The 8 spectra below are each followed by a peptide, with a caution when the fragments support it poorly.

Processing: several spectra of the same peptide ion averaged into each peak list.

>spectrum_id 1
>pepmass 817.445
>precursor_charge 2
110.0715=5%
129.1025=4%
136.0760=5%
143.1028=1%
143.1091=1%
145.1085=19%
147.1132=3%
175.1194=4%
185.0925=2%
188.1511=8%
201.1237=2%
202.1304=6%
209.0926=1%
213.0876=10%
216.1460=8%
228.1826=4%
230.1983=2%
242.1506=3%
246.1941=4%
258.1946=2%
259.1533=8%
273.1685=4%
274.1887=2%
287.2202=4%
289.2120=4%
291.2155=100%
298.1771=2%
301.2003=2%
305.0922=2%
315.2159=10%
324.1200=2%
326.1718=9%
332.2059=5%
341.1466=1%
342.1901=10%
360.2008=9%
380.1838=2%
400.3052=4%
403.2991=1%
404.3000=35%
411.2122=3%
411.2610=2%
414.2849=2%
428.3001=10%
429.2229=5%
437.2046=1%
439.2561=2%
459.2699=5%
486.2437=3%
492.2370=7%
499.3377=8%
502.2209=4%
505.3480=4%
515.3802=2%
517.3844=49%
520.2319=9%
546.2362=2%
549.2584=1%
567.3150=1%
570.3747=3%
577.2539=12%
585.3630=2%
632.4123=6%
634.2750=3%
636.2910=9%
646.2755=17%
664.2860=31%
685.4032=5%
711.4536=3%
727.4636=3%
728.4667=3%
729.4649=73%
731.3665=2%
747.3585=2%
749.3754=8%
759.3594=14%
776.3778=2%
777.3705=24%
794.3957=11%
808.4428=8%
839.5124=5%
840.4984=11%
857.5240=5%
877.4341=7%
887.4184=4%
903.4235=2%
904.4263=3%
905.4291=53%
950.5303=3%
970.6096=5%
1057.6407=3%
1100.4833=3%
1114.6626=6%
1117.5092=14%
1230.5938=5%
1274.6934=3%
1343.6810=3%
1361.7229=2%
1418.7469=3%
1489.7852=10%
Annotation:
y1 +K(itraq4) 291.2155
y2 +I 404.3000
y3 +L 517.3844
y4 +D 632.4123
y5 +P 729.4649
y6 +Q 857.5240
y7 +L 970.6096
y8 +S 1057.6407
y9 +G 1114.6626
y10 +C(cam) 1274.6934
y11 +S 1361.7229
y12 +G 1418.7469
b1 +(itraq4)-A 216.1460
b2 +G 273.1685
b3 +S 360.2008
b4 +C(cam) 520.2319
b5 +G 577.2539
b6 +S 664.2860
b7 +L 777.3705
b8 +Q 905.4291
b10 +PD 1117.5092
b11 +L 1230.5938
b12 +I 1343.6810
y1-NH3 274.1887
y5-H2O 711.4536
y6-H2O 839.5124
y6-NH3 840.4984
b3-H2O 342.1901
b4-H2O 502.2209
b6-H2O 646.2755
b7-H2O 759.3594
b8-H2O 887.4184
b10-NH3 1100.4833
a1 188.1511
a3 332.2059
a4 492.2370
a5 549.2584
a6 636.2910
a7 749.3754
a8 877.4341
p-H2O++ 808.4428
int(PD-CO) 185.0925
int(SL) 201.1237
int(PD) 213.0876
int(LQ) 242.1506
int(GSC(cam)) 305.0922
int(PDL) 326.1718
int(QPD) 341.1466
int(PDLI) 439.2561
tag ion 145.1085
Candidate: (itraq4)-AGSC(cam)GSLQPDLIK(itraq4)
Probability correct: 0.99
Mods: an iTRAQ 4-plex tag on the N-terminus, carbamidomethylation on C4 and an iTRAQ 4-plex tag on K13

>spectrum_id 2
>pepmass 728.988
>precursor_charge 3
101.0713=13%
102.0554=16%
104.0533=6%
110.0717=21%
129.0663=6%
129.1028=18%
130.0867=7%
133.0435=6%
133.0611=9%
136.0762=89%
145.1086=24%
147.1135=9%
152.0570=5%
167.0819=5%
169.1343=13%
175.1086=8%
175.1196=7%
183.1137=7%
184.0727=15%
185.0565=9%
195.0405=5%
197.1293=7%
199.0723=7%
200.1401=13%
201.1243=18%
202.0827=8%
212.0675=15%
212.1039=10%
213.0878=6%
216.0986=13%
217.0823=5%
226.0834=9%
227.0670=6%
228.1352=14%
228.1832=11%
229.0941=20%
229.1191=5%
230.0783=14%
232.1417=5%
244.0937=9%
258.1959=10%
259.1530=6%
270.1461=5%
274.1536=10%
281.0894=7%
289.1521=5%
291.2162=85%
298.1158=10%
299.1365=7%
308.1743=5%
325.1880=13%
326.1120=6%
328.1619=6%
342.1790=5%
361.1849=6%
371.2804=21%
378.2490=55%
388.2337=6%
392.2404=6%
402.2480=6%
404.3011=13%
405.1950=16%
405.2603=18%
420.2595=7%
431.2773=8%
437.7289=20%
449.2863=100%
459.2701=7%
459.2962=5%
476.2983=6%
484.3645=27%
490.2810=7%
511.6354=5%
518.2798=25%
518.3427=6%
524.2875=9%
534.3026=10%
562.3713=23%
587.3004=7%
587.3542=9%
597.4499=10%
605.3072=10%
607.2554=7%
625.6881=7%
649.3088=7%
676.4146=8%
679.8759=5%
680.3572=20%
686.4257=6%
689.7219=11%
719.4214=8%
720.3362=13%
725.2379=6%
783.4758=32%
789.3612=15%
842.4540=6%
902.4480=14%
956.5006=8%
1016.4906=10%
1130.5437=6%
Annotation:
y1 +K(itraq4) 291.2162
y2 +S 378.2490
y3 +A 449.2863
y4 +I 562.3713
y5 +N 676.4146
b1 +(itraq4)-E 274.1536
b2 +M 405.1950
b3 +L 518.2798
b4 +S 605.3072
b5 +D 720.3362
y3-H2O 431.2773
b4-H2O 587.3004
b6-H3PO4 789.3612
b7-H3PO4 902.4480
b8-H3PO4 1016.4906
a3 490.2810
int(LNN) 342.1790
immonium E 102.0554
immonium M 104.0533
tag ion 145.1086
Candidate: (itraq4)-EMLSDS(ph)LNNS(ph)NNIASK(itraq4)
Probability correct: 0.98
Mods: an iTRAQ 4-plex tag on the N-terminus, phosphorylation on S6, phosphorylation on S10 and an iTRAQ 4-plex tag on K16

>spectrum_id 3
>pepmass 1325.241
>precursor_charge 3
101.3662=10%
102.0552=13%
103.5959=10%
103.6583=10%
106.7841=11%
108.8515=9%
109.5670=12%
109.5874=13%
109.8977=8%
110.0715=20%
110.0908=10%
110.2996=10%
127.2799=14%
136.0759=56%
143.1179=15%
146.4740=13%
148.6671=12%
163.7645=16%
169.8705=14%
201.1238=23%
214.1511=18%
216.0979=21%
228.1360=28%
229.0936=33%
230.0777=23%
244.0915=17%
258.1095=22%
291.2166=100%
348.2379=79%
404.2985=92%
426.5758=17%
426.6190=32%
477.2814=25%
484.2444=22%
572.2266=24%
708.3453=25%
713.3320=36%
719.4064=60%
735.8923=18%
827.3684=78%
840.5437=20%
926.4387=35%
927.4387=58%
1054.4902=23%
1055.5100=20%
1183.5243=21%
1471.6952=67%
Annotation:
y1 +K(itraq4) 291.2166
y2 +G 348.2379
y3 +E 477.2814
y5 +EL 719.4064
b4 713.3320
b5 +N 827.3684
b6 +V 926.4387
b7 +Q 1054.4902
b8 +E 1183.5243
y13-H3PO4 1471.6952
int(EN-CO) 216.0979
int(VQ) 228.1360
int(NN) 229.0936
int(EN) 244.0915
int(QE) 258.1095
immonium E 102.0552
immonium Y 136.0759
b7 isotope 1055.5100
Candidate: (itraq4)-EYFENVQEMDVNNEENYIGPDEGS(ph)EVELEGK(itraq4)
Probability correct: 0.75
Lower-ranked matches: (itraq4)-EYFENVQEMDVNNEENY(ph)IGPDEGSEVELEGK(itraq4), 0.10

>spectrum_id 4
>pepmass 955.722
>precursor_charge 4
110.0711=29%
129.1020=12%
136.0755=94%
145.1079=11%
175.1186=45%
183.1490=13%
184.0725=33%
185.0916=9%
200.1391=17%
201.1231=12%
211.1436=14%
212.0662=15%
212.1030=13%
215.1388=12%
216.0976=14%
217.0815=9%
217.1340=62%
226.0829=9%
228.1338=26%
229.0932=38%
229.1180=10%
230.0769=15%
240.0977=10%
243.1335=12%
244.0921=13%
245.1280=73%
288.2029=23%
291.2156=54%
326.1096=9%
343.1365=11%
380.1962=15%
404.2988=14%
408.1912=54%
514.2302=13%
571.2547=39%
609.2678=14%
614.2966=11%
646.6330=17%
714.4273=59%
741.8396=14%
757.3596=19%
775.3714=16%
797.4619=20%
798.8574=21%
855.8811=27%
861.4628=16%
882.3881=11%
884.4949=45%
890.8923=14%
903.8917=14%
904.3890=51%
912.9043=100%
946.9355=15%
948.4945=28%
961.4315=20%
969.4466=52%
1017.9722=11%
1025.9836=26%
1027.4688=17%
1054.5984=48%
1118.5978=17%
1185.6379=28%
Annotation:
y1 +R 175.1186
y2 +L 288.2029
y7 714.4273
y8 +M(ox) 861.4628
y9 +S 948.4945
y11 +GL 1118.5978
b6 775.3714
b8++ +HD 514.2302
b9++ +N 571.2547
b12++ +INN 741.8396
b13++ +N 798.8574
b14++ +N 855.8811
b15++ +N 912.9043
b16++ +I 969.4466
b17++ +L 1025.9836
y8-CH4SO 797.4619
y9-CH4SO 884.4949
y11-CH4SO 1054.5984
y12-CH4SO 1185.6379
b6-H2O 757.3596
b15-H2O++ 903.8917
b15-NH3++ 904.3890
int(LP-CO) 183.1490
int(NI-CO) 200.1391
int(SL) 201.1231
int(LP) 211.1436
int(PF-CO) 217.1340
int(NI) 228.1338
int(NN) 229.0932
int(DN) 230.0769
int(PF) 245.1280
int(NNN) 343.1365
int(PFY) 408.1912
immonium H 110.0711
immonium Y 136.0755
tag ion 145.1079
Candidate: (itraq4)-DNNSSLHDNINNNNNILPFYIMGLSM(ox)GGNVVLR
Probability correct: 0.90
Mods: an iTRAQ 4-plex tag on the N-terminus and oxidation on M26

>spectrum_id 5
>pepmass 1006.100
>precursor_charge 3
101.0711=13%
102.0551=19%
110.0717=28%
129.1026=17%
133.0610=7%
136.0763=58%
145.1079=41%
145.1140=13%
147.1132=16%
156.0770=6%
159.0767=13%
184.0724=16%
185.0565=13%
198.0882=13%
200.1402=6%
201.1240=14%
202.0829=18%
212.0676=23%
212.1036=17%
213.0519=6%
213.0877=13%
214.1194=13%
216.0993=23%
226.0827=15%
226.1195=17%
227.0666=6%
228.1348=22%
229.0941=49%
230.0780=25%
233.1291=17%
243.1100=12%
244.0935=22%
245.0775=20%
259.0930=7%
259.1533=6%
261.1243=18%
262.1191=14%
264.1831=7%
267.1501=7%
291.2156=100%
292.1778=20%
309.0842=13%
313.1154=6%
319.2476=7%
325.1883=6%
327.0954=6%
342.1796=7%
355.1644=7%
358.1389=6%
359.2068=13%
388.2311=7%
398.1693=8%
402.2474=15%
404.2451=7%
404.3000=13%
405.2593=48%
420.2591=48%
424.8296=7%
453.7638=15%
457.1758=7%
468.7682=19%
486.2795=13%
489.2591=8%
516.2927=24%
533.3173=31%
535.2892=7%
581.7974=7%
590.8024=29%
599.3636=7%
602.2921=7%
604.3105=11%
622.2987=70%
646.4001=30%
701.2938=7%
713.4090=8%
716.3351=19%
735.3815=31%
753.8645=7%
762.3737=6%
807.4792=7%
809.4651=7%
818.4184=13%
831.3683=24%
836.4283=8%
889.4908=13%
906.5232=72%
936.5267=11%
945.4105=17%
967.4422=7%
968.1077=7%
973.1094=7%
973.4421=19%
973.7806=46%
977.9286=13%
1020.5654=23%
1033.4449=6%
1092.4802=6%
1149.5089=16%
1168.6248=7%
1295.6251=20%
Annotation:
y1 +K(itraq4) 291.2156
y2 +E 420.2591
y3 +D 535.2892
y4 +K(itraq4) 807.4792
y4++ 404.2451
y5 +E 936.5267
y5++ 468.7682
y7++ +ED 590.8024
y8 +D 1295.6251
y10++ +EV 762.3737
b1 +(itraq4)-F 292.1778
b4 +NTD 622.2987
b5 +L 735.3815
b6 +T 836.4283
y2-H2O 402.2474
y7-H2O++ 581.7974
y10-NH3++ 753.8645
y16-H3PO4++ 1092.4802
b3-H2O 489.2591
b6-H2O 818.4184
a1 264.1831
p-H3PO4+++ 973.4421
immonium E 102.0551
tag ion 145.1079
p-H3PO4+++ isotope 973.7806
Candidate: (itraq4)-FNTDLTES(ph)DMDEVDEDEK(itraq4)DEK(itraq4)
Probability correct: 0.95
Lower-ranked matches: (itraq4)-FNTDLT(ph)ESDMDEVDEDEK(itraq4)DEK(itraq4), 0.05
Mods: an iTRAQ 4-plex tag on the N-terminus, phosphorylation on S8, an iTRAQ 4-plex tag on K18 and an iTRAQ 4-plex tag on K21

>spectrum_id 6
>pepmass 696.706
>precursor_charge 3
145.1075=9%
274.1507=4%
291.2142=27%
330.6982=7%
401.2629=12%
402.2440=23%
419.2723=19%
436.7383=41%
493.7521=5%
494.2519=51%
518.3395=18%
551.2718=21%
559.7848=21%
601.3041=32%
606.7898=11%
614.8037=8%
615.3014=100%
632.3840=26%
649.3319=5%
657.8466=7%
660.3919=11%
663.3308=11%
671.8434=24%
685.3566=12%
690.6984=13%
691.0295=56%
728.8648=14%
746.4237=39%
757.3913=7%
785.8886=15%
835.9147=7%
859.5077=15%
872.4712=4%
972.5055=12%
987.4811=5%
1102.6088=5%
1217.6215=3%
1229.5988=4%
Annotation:
y1 +K(itraq4) 291.2142
y2 +Q 419.2723
y3 +V 518.3395
y4 +N 632.3840
y5 +N 746.4237
y6 +I 859.5077
b1 +(itraq4)-E 274.1507
b3 +NK(itraq4) 660.3919
b3++ 330.6982
b5 +PD 872.4712
b5++ 436.7383
b6++ +D 494.2519
b7++ +N 551.2718
b8 +Q 1229.5988
b8++ 615.3014
b9++ +I 671.8434
b10++ +N 728.8648
b11++ +N 785.8886
y2-H2O 401.2629
y2-NH3 402.2440
b8-NH3++ 606.7898
b9-NH3++ 663.3308
p-H2O+++ 690.6984
p-NH3+++ 691.0295
tag ion 145.1075
Candidate: (itraq4)-ENK(itraq4)PDDNQINNVQK(itraq4)
Probability correct: 0.99
Mods: an iTRAQ 4-plex tag on the N-terminus, an iTRAQ 4-plex tag on K3 and an iTRAQ 4-plex tag on K14

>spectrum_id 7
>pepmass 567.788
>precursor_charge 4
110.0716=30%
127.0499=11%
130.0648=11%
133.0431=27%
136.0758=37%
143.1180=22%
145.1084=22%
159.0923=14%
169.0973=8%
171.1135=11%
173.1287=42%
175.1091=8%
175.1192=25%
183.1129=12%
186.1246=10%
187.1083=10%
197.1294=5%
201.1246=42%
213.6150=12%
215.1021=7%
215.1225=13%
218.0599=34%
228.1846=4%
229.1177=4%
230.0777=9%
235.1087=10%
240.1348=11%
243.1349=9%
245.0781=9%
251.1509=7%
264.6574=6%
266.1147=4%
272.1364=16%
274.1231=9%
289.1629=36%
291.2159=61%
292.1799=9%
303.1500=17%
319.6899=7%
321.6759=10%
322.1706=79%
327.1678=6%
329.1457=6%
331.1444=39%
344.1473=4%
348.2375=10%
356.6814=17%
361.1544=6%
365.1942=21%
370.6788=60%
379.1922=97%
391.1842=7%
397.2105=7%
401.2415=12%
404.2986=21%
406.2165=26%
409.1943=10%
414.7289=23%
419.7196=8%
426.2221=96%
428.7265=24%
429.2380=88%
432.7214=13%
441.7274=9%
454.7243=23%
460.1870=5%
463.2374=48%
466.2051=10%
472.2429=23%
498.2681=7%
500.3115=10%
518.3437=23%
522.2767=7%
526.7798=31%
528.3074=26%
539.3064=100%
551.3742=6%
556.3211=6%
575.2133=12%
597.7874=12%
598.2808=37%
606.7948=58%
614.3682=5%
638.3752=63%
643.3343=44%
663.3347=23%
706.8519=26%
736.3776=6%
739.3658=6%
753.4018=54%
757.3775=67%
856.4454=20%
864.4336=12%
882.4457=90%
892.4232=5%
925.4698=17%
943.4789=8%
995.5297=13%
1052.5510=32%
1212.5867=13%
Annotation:
y1 +R 175.1192
y2 +N 289.1629
y3 +H 426.2221
y3++ 213.6150
y4 +L 539.3064
y5 +V 638.3752
y5++ 319.6899
y6 +D 753.4018
y7 +E 882.4457
y7++ 441.7274
y8 +I 995.5297
y8++ 498.2681
y9 +G 1052.5510
y9++ 526.7798
y10 +C(cam) 1212.5867
y10++ 606.7948
y11++ +L 663.3347
y12++ +S 706.8519
b1 +(itraq4)-F 292.1799
b2 +H 429.2380
b2++ 215.1225
b3 +V 528.3074
b3++ 264.6574
b4 +D 643.3343
b4++ 322.1706
b5 +N 757.3775
b5++ 379.1922
b6 +V 856.4454
b6++ 428.7265
b7 +S 943.4789
b7++ 472.2429
y2-NH3 272.1364
y3-NH3 409.1943
y4-NH3 522.2767
y6-NH3 736.3776
y7-H2O 864.4336
y7-H2O++ 432.7214
y10-H2O++ 597.7874
y10-NH3++ 598.2808
b5-H2O 739.3658
b5-NH3++ 370.6788
b6-H2O++ 419.7196
b7-H2O 925.4698
b7-H2O++ 463.2374
a2 401.2415
a3 500.3115
int(GI-CO) 143.1180
int(VS-H2O) 169.0973
int(GI) 171.1135
int(SL-CO) 173.1287
int(SL-H2O) 183.1129
int(VS) 187.1083
int(SL) 201.1246
int(VD) 215.1021
int(C(cam)G) 218.0599
int(DN) 230.0777
int(IE) 243.1349
int(ED) 245.0781
int(LH) 251.1509
int(LC(cam)) 274.1231
int(VDN) 329.1457
int(LC(cam)G) 331.1444
int(EDV) 344.1473
int(SLC(cam)) 361.1544
int(LHN) 365.1942
int(C(cam)GIE) 460.1870
int(HVDN) 466.2051
immonium H 110.0716
immonium C(cam) 133.0431
tag ion 145.1084
Candidate: (itraq4)-FHVDNVSLC(cam)GIEDVLHNR
Probability correct: 0.99
Mods: an iTRAQ 4-plex tag on the N-terminus and carbamidomethylation on C9

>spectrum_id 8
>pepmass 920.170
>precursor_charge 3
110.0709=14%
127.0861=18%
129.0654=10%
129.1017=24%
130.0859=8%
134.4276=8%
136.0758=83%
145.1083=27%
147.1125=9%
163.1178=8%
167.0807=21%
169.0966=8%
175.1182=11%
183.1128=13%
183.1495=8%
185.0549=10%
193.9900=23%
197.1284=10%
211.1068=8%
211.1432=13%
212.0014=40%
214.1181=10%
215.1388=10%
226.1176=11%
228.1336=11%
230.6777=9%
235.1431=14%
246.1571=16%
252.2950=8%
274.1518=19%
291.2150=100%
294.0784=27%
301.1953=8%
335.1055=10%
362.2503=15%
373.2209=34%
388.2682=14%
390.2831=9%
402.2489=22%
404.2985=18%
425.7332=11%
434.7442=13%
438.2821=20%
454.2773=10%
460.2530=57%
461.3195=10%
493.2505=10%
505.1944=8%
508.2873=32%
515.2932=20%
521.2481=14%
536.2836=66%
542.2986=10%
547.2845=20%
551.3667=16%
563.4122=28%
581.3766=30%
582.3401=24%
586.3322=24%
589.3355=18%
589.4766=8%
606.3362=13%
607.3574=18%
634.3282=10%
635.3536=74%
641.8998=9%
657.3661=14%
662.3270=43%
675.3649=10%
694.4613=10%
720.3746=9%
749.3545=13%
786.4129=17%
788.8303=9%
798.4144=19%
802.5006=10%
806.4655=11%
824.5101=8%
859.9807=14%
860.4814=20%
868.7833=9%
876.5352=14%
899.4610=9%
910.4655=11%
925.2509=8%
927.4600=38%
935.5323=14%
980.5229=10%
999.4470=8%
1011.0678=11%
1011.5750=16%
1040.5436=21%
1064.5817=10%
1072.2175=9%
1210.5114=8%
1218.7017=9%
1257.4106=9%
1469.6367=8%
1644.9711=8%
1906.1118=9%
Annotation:
y1 +K(itraq4) 291.2150
y2 +K(itraq4) 563.4122
y5 +DQE 935.5323
y6 +E 1064.5817
y7++ +I 589.3355
y12++ 859.9807
b1 +(itraq4)-E 274.1518
b2 +V 373.2209
b3 +Y 536.2836
b4 +V 635.3536
b5 +Y 798.4144
b6 +E 927.4600
b7 +L 1040.5436
y4-H2O 802.5006
y4-NH3++ 402.2489
a1 246.1571
a3 508.2873
a4 607.3574
a6 899.4610
int(PSMLL) 542.2986
immonium Y 136.0758
tag ion 145.1083
y12++ isotope 860.4814
Candidate: (itraq4)-EVYVYELPSMLLIEDQEK(itraq4)K(itraq4)
Probability correct: 0.99
Mods: an iTRAQ 4-plex tag on the N-terminus, an iTRAQ 4-plex tag on K18 and an iTRAQ 4-plex tag on K19

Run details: Organism(s): Plasmodium falciparum. Fragmented by HCD.